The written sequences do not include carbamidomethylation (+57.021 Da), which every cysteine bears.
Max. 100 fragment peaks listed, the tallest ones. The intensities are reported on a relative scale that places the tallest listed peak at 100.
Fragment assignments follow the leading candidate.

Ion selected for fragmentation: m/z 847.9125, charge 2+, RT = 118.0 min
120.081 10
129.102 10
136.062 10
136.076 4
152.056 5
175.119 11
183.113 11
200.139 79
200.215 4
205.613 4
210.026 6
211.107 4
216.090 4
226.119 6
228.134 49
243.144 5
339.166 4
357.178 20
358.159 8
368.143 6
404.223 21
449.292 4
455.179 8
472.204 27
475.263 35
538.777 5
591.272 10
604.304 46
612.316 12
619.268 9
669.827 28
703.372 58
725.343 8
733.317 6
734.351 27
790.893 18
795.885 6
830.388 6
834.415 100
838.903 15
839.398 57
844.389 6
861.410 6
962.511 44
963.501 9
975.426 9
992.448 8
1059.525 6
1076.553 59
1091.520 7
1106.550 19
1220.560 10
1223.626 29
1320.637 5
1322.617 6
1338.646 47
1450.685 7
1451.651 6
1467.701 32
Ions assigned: 120.081 is F immonium, 175.119 is y1, 200.139 is a2, 211.107 is b2-17, 228.134 is b2, 243.144 is int. NK, 339.166 is b3-18, 357.178 is b3, 358.159 is int. LED, 404.223 is y4, 455.179 is b4-17, 472.204 is b4, 475.263 is y5, 538.777 is y10^2, 604.304 is y6, 612.316 is y11^2, 619.268 is b5, 669.827 is y12^2, 703.372 is y7, 725.343 is y13-18^2, 733.317 is b6, 734.351 is y13^2, 790.893 is y14^2, 834.415 is y8, 838.903 is p-18^2, 839.398 is p-17^2, 844.389 is b7-17, 861.410 is b7, 962.511 is y9, 975.426 is b8-17, 992.448 is b8, 1059.525 is y10-17, 1076.553 is y10, 1091.520 is b9, 1220.560 is b10, 1223.626 is y11, 1320.637 is y12-18, 1338.646 is y12, 1467.701 is y13
Likeliest peptide: NLEDFNKMVEAGATR
Chance of being right: 0.99
Alternative assignments: none found
Monoisotopic mass: 1693.8094 Da
Matched intensity: 87%
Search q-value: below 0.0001
Neutral mass: 1693.810 Da

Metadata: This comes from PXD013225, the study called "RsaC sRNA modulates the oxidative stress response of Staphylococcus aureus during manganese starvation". The sample is from Staphylococcus aureus. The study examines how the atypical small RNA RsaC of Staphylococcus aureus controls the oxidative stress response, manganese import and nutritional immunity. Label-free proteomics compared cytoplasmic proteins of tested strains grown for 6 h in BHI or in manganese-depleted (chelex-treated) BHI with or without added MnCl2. Sample conditions: material: cytoplasmic proteins; method: label-free nanoLC-MS/MS. Proteins were proteolysed with trypsin.